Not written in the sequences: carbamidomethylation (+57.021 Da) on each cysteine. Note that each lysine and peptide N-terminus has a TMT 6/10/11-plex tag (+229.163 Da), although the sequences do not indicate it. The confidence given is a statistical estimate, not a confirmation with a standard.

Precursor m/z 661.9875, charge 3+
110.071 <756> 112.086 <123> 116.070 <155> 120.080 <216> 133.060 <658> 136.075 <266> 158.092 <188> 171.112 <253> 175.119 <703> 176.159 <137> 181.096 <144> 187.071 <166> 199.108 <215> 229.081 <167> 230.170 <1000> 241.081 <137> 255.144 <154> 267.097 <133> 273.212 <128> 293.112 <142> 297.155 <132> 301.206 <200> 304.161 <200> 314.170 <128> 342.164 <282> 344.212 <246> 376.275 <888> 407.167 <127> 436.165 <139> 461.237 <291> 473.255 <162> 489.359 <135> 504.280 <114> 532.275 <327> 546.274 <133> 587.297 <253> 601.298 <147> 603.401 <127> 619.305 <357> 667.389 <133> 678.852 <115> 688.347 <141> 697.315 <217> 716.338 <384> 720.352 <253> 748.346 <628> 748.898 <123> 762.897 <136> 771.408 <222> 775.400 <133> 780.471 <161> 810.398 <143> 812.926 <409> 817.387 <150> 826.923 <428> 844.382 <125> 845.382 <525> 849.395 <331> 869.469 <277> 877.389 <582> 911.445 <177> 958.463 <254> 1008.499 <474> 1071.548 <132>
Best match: ACASEEVPTLTYEER, 99%
Calculated monoisotopic mass: 1982.9458 Da
Error: -2.6 ppm
Intensity explained: 41%
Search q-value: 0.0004
Measured neutral mass: 1982.941 Da
Residues whose order the peaks leave open: T11-E13
Matched peaks:
230.17  tag ion
175.12  y1
748.35  b5
877.39  b6
1008.50  y8
619.31  b4
849.40  a6
532.28  b3
461.24  b2
136.08  immonium Y
720.35  a5
697.32  y5
301.21  b1
304.16  y2
158.09  y1-NH3
911.45  y7
601.30  b4-H2O
810.40  y6
273.21  a1
112.09  immonium R-NH3
504.28  a3

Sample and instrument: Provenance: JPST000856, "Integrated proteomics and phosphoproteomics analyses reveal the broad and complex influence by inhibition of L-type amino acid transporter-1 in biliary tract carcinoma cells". The origin of the sample is Homo sapiens. Sample conditions: strain: KKU-213; material: biliary tract cancer cells; extract: whole proteome. Digestion was done with trypsin. For these measurements the instrument was Q Exactive.